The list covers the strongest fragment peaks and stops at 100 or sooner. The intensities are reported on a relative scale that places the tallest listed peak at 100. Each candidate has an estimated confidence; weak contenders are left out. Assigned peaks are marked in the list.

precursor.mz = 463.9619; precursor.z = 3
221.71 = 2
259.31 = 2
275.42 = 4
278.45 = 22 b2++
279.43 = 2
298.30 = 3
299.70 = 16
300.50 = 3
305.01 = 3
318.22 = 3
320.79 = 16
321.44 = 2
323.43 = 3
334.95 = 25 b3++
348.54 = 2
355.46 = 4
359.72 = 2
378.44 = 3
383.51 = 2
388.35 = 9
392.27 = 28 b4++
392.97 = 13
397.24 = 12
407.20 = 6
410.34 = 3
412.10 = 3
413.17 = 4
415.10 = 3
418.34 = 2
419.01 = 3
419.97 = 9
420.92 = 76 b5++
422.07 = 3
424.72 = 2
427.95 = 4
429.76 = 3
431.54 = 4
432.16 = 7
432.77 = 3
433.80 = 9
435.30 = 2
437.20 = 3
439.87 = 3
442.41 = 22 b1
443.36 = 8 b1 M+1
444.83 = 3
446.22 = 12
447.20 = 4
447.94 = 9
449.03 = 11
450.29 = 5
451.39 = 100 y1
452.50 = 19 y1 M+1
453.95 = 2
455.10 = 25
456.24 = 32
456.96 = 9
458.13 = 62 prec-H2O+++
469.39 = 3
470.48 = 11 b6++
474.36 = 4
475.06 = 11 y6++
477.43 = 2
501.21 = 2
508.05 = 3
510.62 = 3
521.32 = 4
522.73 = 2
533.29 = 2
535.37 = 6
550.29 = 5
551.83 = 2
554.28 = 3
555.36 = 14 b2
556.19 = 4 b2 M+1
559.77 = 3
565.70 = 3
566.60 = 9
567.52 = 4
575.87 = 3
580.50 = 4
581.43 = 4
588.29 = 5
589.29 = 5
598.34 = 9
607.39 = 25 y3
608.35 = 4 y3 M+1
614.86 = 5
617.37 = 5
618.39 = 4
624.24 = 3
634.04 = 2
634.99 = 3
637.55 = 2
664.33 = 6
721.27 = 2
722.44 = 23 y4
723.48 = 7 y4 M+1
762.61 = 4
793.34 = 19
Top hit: (+304.21)-HIIDGVK(+304.21) 0.98
Mass error: +0.1 ppm; Explained intensity: 51%; Cleavages seen: 6 of 6; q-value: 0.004; From protein: SRA stem-loop-interacting RNA-binding protein, mitochondrial (SLIRP, Q9GZT3); Peptide ends: one end was not made by the enzyme; Stretches of unproven order: none

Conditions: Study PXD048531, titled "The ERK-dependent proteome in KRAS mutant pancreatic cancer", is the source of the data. The specimen is from Homo sapiens. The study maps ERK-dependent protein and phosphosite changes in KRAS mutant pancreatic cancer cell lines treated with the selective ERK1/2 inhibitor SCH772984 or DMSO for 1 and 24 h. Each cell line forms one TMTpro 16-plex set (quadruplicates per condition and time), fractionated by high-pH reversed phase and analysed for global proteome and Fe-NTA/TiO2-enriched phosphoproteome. The sample: material: cultured cells; health: pancreatic ductal adenocarcinoma (KRAS mutant); extract: total peptides (global proteome); multiplexed conditions: SCH772984 1 uM vs vehicle (DMSO), 1 h and 24 h; fraction: 8. Proteins were subjected to digestion with trypsin. Setup: Orbitrap Fusion Lumos, CID. Low-resolution MS/MS; allow 0.5 m/z on fragment masses.